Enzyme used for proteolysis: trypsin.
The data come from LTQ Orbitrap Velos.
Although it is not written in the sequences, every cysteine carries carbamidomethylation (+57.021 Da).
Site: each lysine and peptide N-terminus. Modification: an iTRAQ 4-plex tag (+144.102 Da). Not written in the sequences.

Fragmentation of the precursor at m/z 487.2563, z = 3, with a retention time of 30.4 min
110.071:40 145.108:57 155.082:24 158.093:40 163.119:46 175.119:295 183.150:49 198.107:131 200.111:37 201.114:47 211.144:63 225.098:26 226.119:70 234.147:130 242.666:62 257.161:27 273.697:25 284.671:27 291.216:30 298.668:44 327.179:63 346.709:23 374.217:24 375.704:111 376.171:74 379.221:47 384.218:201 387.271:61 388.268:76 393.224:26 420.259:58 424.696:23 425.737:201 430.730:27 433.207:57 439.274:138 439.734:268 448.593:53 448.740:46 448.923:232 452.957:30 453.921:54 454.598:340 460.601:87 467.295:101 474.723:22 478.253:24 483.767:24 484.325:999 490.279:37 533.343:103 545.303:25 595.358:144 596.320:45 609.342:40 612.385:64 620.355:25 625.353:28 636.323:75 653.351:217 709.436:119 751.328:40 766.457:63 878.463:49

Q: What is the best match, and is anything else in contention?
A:
- RPS[Phospho]EGPQPLVR: near certain, 99%

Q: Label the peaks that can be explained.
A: 484.325 y4, 454.598 precursor-H3PO4^3, 175.119 y1, 439.734 b7-H3PO4^2, 653.351 b5-H3PO4, 595.358 y5-NH3, 234.147 b3-H3PO4^2, 709.436 y6, 375.704 b6-H3PO4^2, 376.171 b5^2, 226.119 internal PQ, 612.385 y5, 211.144 internal PL, 327.179 b5-H3PO4^2, 766.457 y7, 242.666 y4^2, 387.271 y3, 145.108 intact tag, 183.150 internal PL-CO, 878.463 b7-H3PO4, 298.668 b4-H3PO4^2, 158.093 y1-NH3, 751.328 b5, 257.161 y2-NH3, 155.082 internal GP, 346.709 y6-NH3^2, 424.696 b6^2

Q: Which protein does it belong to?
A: Calmodulin-regulated spectrin-associated protein 1 (CAMSAP1, Q5T5Y3), residues 627 to 637.

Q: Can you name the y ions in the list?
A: y1, y3, y4, y5, y6 and y7.